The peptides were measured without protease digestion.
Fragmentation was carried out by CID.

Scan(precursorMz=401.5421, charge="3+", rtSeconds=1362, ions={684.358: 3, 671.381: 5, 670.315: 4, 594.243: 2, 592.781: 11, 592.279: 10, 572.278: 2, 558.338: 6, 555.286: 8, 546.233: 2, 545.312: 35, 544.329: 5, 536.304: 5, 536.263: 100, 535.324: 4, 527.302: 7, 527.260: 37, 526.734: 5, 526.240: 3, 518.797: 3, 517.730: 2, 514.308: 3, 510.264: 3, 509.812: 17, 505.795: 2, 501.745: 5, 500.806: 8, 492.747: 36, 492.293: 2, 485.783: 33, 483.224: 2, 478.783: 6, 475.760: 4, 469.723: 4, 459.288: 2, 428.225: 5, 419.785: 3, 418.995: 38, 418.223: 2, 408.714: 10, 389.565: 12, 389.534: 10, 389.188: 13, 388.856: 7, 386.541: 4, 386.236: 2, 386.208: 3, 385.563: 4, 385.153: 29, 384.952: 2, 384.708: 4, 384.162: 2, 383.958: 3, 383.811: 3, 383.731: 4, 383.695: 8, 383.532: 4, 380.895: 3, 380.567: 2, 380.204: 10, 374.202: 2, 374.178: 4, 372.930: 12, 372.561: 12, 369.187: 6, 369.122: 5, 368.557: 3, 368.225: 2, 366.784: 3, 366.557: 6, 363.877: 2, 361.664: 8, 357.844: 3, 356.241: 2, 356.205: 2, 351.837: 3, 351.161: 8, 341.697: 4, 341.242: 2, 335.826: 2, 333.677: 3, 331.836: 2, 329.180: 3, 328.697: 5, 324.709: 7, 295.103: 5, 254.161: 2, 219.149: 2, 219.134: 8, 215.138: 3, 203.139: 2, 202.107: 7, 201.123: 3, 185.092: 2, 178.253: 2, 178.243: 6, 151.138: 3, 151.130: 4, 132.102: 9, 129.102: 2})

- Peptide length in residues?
  The peptide is 11 residues long.

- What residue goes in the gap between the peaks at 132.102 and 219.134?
  Subtraction gives 87.032, which matches the residue mass of serine (S) (87.032).

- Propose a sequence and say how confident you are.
  RPDGRSVSESL
Reliability: confident, 99%
Alternatives: none close

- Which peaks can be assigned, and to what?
  536.263 is b_10++; 527.260 is b_10-H2O++; 492.747 is b_9++; 380.204 is y_7-H2O++; 408.714 is y_8-H2O++; 132.102 is y_1; 219.134 is y_2; 369.187 is b_3; 428.225 is b_8++; 384.708 is b_7++; 201.123 is y_2-H2O; 254.161 is b_2

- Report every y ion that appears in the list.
  y1 and y2.